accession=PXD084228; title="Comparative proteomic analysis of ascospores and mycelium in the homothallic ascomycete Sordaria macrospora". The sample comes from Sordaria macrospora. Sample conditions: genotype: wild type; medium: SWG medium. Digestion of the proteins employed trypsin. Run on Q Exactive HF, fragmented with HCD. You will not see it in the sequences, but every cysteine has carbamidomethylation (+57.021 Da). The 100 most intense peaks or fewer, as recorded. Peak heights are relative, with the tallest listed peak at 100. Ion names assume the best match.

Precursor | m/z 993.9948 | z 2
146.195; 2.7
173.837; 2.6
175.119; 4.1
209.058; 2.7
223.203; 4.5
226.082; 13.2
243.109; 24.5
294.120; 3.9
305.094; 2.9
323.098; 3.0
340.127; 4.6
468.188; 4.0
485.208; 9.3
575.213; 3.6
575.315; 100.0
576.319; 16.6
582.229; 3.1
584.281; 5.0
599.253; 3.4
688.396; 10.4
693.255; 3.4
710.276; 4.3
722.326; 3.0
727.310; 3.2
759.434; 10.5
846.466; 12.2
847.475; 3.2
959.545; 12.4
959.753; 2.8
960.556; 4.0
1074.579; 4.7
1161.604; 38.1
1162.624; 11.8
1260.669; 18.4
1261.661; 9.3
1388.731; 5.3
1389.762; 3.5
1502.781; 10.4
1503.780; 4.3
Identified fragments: 175.119 y1, 226.082 b2-NH3, 243.109 b2, 340.127 b3-NH3, 468.188 b4-NH3, 485.208 b4, 575.315 y5, 576.319 y5 iso1, 582.229 b5-NH3, 599.253 b5, 688.396 y6, 710.276 b6-NH3, 727.310 b6, 759.434 y7, 846.466 y8, 847.475 y8 iso1, 959.545 y9, 960.556 y9 iso1, 1074.579 y10, 1161.604 y11, 1260.669 y12, 1388.731 y13, 1502.781 y14, 1503.780 y14 iso1
Putative IDs:
- NQNQNQVSDLSAIPTTTR (near certain, 99%)
Elemental formula: C80H135N27O32
Theoretical neutral mass: 1985.9766 Da
Error: -0.8 ppm
Cleavages seen: 12 of 17
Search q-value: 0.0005
Protein: Uncharacterized protein (SMACR_06091, A0A8S8ZSS7)
Precursor neutral mass: 1985.975 Da
Order not shown by the fragments: N1-Q2, N3-Q4, P14-T17